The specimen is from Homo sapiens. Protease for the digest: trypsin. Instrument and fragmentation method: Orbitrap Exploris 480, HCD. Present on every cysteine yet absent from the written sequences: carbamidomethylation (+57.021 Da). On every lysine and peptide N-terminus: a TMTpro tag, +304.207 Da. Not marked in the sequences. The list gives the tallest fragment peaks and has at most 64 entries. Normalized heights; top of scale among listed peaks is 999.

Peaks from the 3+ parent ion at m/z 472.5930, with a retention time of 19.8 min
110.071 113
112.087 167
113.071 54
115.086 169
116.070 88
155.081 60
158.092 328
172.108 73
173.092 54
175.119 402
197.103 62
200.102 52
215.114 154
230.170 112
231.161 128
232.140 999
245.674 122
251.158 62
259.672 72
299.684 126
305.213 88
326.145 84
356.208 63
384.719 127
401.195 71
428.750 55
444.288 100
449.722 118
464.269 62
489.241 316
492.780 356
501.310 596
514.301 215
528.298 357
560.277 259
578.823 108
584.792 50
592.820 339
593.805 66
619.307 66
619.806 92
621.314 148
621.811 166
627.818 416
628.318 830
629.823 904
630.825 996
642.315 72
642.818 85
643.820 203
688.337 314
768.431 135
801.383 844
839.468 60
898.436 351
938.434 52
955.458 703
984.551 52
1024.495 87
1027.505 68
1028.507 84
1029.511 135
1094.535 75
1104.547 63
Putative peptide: RGPP[Oxidation]GAAGAEGR, 90%
Chemical formula: C52[13C]7H99N19[15N]2O19
Calculated mass: 1414.7602 Da
Precursor error: -2.1 ppm
Share of listed intensity explained: 57%
Cleavages seen: 10 of 11
Protein: Collagen alpha-1(XI) chain (COL11A1, P12107)
Position in protein: 1362-1373
Measured neutral mass: 1414.757 Da
Stretches of unproven order: G5-A6
Peak labels:
110.071 113 unknown
112.087 167 imm. R-NH3
113.071 54 unknown
115.086 169 unknown
116.070 88 unknown
155.081 60 int. GP
158.092 328 y1-NH3+
172.108 73 unknown
173.092 54 unknown
175.119 402 y1+
197.103 62 unknown
200.102 52 int. GAA
215.114 154 y2-NH3+
230.170 112 unknown
231.161 128 b1++
232.140 999 y2+
245.674 122 unknown
251.158 62 b2-NH3++
259.672 72 b2++
299.684 126 b3-NH3++
305.213 88 whole tag
326.145 84 unknown
356.208 63 b4-NH3++
384.719 127 b5-NH3++
401.195 71 y9++
428.750 55 b6++
444.288 100 unknown
449.722 118 y10++
464.269 62 b7++
489.241 316 y5+
492.780 356 b8++
501.310 596 b2-NH3+
514.301 215 unknown
528.298 357 b9++
560.277 259 y6+
578.823 108 unknown
584.792 50 unknown
592.820 339 b10++
593.805 66 unknown
619.307 66 unknown
619.806 92 unknown
621.314 148 unknown
621.811 166 unknown
627.818 416 unknown
628.318 830 unknown
629.823 904 unknown
630.825 996 unknown
642.315 72 unknown
642.818 85 unknown
643.820 203 unknown
688.337 314 y8+
768.431 135 b5-NH3+
801.383 844 y9+
839.468 60 b6-NH3+
898.436 351 y10+
938.434 52 y11-NH3+
955.458 703 y11+
984.551 52 b8+
1024.495 87 unknown
1027.505 68 unknown
1028.507 84 unknown
1029.511 135 unknown
1094.535 75 unknown
1104.547 63 unknown